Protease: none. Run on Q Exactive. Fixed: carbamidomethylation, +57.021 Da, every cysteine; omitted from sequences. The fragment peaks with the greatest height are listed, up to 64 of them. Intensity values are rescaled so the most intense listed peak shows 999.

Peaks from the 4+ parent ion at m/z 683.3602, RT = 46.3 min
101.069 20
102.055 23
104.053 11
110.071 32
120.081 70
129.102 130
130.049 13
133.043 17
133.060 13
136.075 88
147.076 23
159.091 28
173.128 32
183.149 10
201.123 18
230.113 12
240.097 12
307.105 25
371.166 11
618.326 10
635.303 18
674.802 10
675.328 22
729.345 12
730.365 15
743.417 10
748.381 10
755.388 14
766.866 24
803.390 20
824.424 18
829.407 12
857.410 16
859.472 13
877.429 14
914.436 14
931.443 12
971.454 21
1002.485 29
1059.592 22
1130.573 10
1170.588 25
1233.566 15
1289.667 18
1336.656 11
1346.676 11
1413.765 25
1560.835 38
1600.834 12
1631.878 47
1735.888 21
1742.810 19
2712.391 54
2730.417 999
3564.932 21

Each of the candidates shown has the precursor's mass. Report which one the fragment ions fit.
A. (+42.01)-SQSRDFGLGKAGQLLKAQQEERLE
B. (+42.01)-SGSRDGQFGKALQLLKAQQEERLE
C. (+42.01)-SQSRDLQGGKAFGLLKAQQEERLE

Candidate C.

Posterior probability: 0.99
Peak assignments:
2730.417 → precursor
120.081 → imm(F)
1631.878 → y_14
1560.835 → y_13
1002.485 → y_8
1413.765 → y_12
1170.588 → b_11
102.055 → a_1
675.328 → y_5
971.454 → b_9
803.390 → y_6
101.069 → imm(Q)
857.410 → b_7
914.436 → b_8
130.049 → b_1
1600.834 → b_15
729.345 → b_6
230.113 → a_2
240.097 → b_2-H2O
931.443 → y_7
1130.573 → y_9